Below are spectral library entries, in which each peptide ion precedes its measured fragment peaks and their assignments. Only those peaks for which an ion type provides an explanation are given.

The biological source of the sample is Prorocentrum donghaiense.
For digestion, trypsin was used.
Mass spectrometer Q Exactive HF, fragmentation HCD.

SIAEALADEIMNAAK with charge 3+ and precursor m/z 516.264
102.06;25 (immonium E)|104.05;10 (immonium M)|129.10;11 (y(1)-H2O)|
130.09;3 (y(1)-NH3)|147.11;10 (y(1))|157.13;10 (IA-CO internal)|
173.09;14 (AE-CO internal)|173.13;100 (a(2))|185.13;10 (IA internal)|
186.09;3 (NA internal)|187.07;8 (AD internal)|201.09;36 (AE internal)|
201.12;23 (b(2))|217.08;8 (DE-CO internal)|218.15;12 (y(2))|
245.08;15 (DE internal)|246.09;11 (MN internal)|254.15;3 (b(3)-H2O)|
257.12;3 (NAA internal)|272.12;34 (AEA internal)|272.16;9 (b(3))|
289.19;14 (y(3))|300.16;2 (LAD internal)|316.11;3 (ADE internal)|
317.13;17 (MNA internal)|359.17;2 (IMN internal)|383.19;9 (b(4)-H2O)|
385.21;8 (IAEA internal)|386.20;8 (y(4)-NH3)|388.16;4 (MNAA internal)|
401.20;3 (b(4))|403.23;20 (y(4))|429.20;2 (LADE internal)|
454.23;16 (b(5)-H2O)|472.24;9 (b(5))|534.27;44 (y(5))|
567.32;7 (b(6)-H2O)|647.35;18 (y(6))|776.39;8 (y(7))|
891.42;13 (y(8))|962.46;8 (y(9))
Certainty: high

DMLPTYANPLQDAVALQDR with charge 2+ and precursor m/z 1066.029
101.07;21 (immonium Q)|136.08;47 (immonium Y)|171.11;18 (AV internal)|
175.12;76 (y(1))|181.10;22 (PT-H2O internal)|183.15;9 (LP-CO internal)|
185.13;14 (AL internal)|199.11;25 (PT internal)|211.14;9 (LP internal)|
219.08;51 (a(2))|242.15;11 (LQ internal)|247.07;68 (b(2))|
290.15;27 (y(2))|344.16;23 (PTY-H2O internal)|360.16;17 (b(3))|
362.17;24 (PTY internal)|418.20;26 (y(3))|531.29;24 (y(4))|
547.25;27 (PTYAN internal)|602.32;44 (y(5))|701.40;14 (y(6))|
772.43;36 (y(7))|886.46;10 (y(16)++)|887.46;31 (y(8))|
1015.51;17 (y(9))|1225.65;100 (y(11))|1339.69;39 (y(12))|
1410.72;29 (y(13))
Certainty: high

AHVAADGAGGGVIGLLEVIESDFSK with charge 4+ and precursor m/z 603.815
102.06;38 (immonium E)|110.07;17 (immonium H)|115.05;6 (GG internal)|
120.08;54 (immonium F)|129.10;46 (y(1)-H2O)|130.09;10 (y(1)-NH3)|
143.12;10 (VA-CO internal)|147.11;22 (y(1))|171.11;26 (VA internal)|
172.07;10 (GGG internal)|185.16;33 (VI-CO internal)|199.18;10 (LL-CO internal)|
201.12;18 (EV-CO internal)|209.10;40 (b(2))|213.16;12 (VI internal)|
214.12;5 (GGV internal)|215.14;24 (LE-CO internal)|216.13;5 (y(2)-H2O)|
227.17;8 (LL internal)|229.12;12 (EV internal)|234.14;44 (y(2))|
243.13;61 (LE internal)|271.14;19 (GGGV internal)|284.20;41 (IGL internal)|
308.17;40 (b(3))|332.11;11 (ESD internal)|342.20;13 (LEV internal)|
350.13;5 (SDF internal)|379.21;18 (b(4))|381.21;44 (y(3))|
450.24;22 (b(5))|496.24;24 (y(4))|565.27;19 (b(6))|
583.27;74 (y(5))|622.29;81 (b(7))|665.34;11 (a(8))|
693.33;34 (b(8))|694.31;25 (y(6)-H2O)|712.31;98 (y(6))|
750.35;6 (b(9))|807.37;11 (b(10))|825.40;100 (y(7))|
846.38;5 (b(11)-H2O)|864.39;73 (b(11))|924.46;52 (y(8))|
963.46;42 (b(12))|1035.50;6 (y(9)-H2O)|1053.50;34 (y(9))|
1133.57;25 (b(14))|1166.58;15 (y(10))|1246.65;10 (b(15))|
1336.68;13 (y(12))
Certainty: high

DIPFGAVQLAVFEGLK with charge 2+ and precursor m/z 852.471
101.07;6 (immonium Q)|120.08;37 (immonium F)|129.10;17 (y(1)-H2O)|
130.09;10 (y(1)-NH3)|143.12;5 (AV-CO internal)|147.11;22 (y(1))|
171.11;6 (AV internal)|183.15;6 (IP-CO internal)|201.12;59 (a(2))|
205.10;6 (FG internal)|211.14;5 (IP internal)|217.13;100 (PF-CO internal)|
228.13;14 (VQ internal)|229.12;15 (b(2))|242.15;7 (QL internal)|
245.13;47 (PF internal)|260.20;6 (y(2))|276.13;10 (FGA internal)|
299.17;5 (AVQ internal)|302.15;53 (PFG internal)|317.22;26 (y(3))|
326.17;8 (b(3))|334.14;8 (FEG internal)|373.19;67 (PFGA internal)|
412.25;7 (AVQL internal)|428.25;5 (y(4)-H2O)|446.26;14 (y(4))|
472.25;23 (PFGAV internal)|593.33;34 (y(5))|600.31;14 (PFGAVQ internal)|
601.30;6 (b(6))|692.40;20 (y(6))|738.42;11 (y(14)++)|
763.43;35 (y(7))|876.52;30 (y(8))|986.57;5 (y(9)-H2O)|
987.55;18 (y(9)-NH3)|1004.58;36 (y(9))|1103.64;27 (y(10))|
1174.69;9 (y(11))|1231.70;38 (y(12))|1378.77;12 (y(13))|
1475.83;6 (y(14))
Certainty: high